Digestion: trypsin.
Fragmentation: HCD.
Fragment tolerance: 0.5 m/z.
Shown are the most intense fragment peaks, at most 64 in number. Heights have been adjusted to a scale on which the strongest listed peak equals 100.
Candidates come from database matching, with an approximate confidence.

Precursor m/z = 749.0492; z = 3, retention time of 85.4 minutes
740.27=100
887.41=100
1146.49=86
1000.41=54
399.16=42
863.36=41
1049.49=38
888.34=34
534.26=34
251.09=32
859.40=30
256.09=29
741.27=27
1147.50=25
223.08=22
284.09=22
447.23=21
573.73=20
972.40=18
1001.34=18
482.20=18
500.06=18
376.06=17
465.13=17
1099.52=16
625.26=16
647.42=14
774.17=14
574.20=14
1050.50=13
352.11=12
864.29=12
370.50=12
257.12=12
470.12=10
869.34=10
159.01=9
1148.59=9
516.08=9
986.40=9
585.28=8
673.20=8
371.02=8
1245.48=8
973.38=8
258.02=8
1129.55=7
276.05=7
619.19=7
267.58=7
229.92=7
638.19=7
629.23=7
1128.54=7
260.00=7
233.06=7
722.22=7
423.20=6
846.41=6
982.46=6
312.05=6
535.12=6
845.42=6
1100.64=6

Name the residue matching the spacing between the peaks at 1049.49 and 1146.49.
The distance between the peaks is 97.00, which fits the residue mass of proline (P), 97.05.

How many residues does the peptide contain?
It contains 19 residues.

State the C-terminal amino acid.
Lysine (K)

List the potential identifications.
HITLC(+57.02)DFIVPWDTLSATQK
Confidence: 99%

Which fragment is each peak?
376.06 [y(3)], 447.23 [y(4)], 534.26 [y(5)], 267.58 [y(5)^2], 647.42 [y(6)], 863.36 [y(8)], 1049.49 [y(9)], 1146.49 [y(10)], 573.73 [y(10)^2], 1245.48 [y(11)], 251.09 [b(2)], 352.11 [b(3)], 465.13 [b(4)], 625.26 [b(5)], 740.27 [b(6)], 887.41 [b(7)], 1000.41 [b(8)], 1099.52 [b(9)], 986.40 [b(17)^2], 629.23 [y(6)-18], 845.42 [y(8)-18], 846.41 [y(8)-17], 1128.54 [y(10)-18], 1129.55 [y(10)-17], 722.22 [b(6)-18], 869.34 [b(7)-18], 982.46 [b(8)-18], 223.08 [a(2)], 859.40 [a(7)], 972.40 [a(8)], 159.01 [imm. W], 535.12 [y(5) M+1], 741.27 [b(6) M+1], 864.29 [y(8) M+1], 888.34 [b(7) M+1], 1001.34 [b(8) M+1], 1050.50 [y(9) M+1], 1100.64 [b(9) M+1], 1147.50 [y(10) M+1]

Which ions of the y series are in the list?
y3, y4, y5, y6, y8, y9, y10 and y11.

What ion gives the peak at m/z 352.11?
The annotation at m/z 352.11 is b(3), which stands for the first 3 residues (HIT), charge 1+.